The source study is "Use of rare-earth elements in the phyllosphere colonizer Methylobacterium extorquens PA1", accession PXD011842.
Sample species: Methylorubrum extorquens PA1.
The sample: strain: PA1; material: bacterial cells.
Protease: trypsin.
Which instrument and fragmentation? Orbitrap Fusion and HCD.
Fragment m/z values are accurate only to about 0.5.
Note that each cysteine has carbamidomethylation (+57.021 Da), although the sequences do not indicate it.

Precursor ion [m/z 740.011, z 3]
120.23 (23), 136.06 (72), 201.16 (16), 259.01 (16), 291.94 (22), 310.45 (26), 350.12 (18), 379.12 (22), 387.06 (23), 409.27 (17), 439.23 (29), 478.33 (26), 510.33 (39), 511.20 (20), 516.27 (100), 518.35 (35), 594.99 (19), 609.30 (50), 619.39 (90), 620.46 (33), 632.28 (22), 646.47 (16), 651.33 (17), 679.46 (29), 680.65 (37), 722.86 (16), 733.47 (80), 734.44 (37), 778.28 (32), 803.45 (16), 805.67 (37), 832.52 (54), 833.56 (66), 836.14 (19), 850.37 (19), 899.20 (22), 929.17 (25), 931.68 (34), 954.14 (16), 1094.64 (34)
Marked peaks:
mz,ion
120.23,immonium F
136.06,immonium Y
310.45,y(5)(2+)
409.27,y(3)
439.23,b(3)
510.33,b(4)
609.30,b(5)
619.39,y(5)
620.46,y(5) isotope
733.47,y(6)
734.44,y(6) isotope
805.67,y(13)(2+)
832.52,y(7)
931.68,y(8)
1094.64,y(9)
Best hit: MCFAVPCEEYVVNPIYAR - high, 99%
Calculated monoisotopic mass: 2217.0057 Da; Intensity explained: 49%; From protein: Citrate synthase (gltA, A0A1S1NWJ6); Position in protein: 201-218; Species: Methylorubrum extorquens